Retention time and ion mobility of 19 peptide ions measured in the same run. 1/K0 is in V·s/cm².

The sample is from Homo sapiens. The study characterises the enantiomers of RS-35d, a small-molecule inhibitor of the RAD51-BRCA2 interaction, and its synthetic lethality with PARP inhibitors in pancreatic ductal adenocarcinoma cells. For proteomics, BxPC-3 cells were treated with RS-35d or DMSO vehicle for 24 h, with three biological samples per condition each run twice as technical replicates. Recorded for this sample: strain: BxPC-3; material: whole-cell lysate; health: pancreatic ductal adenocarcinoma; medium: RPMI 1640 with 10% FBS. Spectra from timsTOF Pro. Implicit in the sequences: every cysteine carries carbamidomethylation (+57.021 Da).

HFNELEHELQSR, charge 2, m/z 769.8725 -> 1/K0 1.024, RT 23.6 min
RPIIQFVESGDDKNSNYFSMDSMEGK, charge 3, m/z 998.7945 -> 1/K0 1.010, RT 39.7 min
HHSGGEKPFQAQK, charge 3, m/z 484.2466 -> 1/K0 0.818, RT 7.2 min
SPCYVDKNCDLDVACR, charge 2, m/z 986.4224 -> 1/K0 1.138, RT 24.7 min
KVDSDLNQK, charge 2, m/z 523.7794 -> 1/K0 0.856, RT 10.8 min
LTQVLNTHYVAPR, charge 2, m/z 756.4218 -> 1/K0 1.068, RT 26.0 min
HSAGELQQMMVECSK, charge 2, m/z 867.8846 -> 1/K0 1.073, RT 26.9 min
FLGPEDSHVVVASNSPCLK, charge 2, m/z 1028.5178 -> 1/K0 1.183, RT 32.1 min
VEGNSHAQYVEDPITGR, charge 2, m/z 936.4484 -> 1/K0 1.097, RT 24.4 min
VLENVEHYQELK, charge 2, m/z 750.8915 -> 1/K0 1.080, RT 25.7 min
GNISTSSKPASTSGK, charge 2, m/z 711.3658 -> 1/K0 1.000, RT 7.6 min
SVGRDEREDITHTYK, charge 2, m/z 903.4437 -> 1/K0 1.070, RT 15.1 min
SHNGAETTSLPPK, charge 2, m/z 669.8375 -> 1/K0 0.984, RT 11.7 min
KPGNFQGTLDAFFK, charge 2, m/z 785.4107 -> 1/K0 1.047, RT 40.6 min
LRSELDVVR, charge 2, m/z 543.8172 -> 1/K0 0.886, RT 22.1 min
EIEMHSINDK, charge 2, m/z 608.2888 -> 1/K0 0.910, RT 14.4 min
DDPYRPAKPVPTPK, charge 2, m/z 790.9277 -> 1/K0 1.021, RT 18.6 min
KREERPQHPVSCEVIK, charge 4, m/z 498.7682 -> 1/K0 0.845, RT 12.6 min
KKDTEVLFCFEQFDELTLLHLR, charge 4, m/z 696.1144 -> 1/K0 0.919, RT 52.6 min